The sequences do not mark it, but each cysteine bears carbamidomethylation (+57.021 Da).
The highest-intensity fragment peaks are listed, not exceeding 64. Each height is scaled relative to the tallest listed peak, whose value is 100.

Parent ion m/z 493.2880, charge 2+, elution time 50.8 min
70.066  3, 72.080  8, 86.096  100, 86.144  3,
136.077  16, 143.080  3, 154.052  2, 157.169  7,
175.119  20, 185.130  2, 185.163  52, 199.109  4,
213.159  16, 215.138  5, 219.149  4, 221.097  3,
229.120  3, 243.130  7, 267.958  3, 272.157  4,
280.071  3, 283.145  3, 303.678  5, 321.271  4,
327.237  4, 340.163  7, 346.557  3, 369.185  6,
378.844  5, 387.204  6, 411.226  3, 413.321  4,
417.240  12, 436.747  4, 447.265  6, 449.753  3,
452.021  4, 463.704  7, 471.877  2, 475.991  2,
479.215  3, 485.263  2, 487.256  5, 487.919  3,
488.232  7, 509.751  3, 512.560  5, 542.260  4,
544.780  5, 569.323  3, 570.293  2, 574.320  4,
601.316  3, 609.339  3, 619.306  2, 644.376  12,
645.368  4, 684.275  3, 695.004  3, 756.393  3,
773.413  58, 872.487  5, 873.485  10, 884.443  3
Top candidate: IVENLLER
Match probability: 95%
Monoisotopic mass: 984.5604 Da | Intensity explained: 59% | Backbone bonds with an ion: 5 of 7 | From protein: ATP-binding cassette domain-containing protein (HFX_1078, I3R3I4) | Protein positions: 135-142 | Organism: Haloferax mediterranei | Precursor neutral mass: 984.561 Da
Peak annotations:
- 72.080: Imm-V
- 86.096: Imm-L/I
- 175.119: y1
- 185.163: a2
- 213.159: b2
- 229.120: internal VE
- 387.204: y6 2+
- 417.240: y3
- 436.747: y7 2+
- 569.323: b5
- 644.376: y5
- 756.393: y6-NH3
- 773.413: y6
- 872.487: y7

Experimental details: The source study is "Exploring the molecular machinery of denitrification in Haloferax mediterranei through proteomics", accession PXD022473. Species: Haloferax mediterranei ATCC 33500. Sample details: strain: R-4 (ATCC 33500); material: membrane fraction (detergent micelles); genotype: wild type; treatment: anaerobic with 50 mM nitrate (denitrifying); time: 6 days anaerobic incubation; medium: 20% salt water with 0.5% yeast extract; extract: Triton X-100 solubilised membrane proteins; method: reversed-phase peptide LC, positive ESI QTOF, Auto MS/MS. The digest was prepared with trypsin. Fragmented by CID.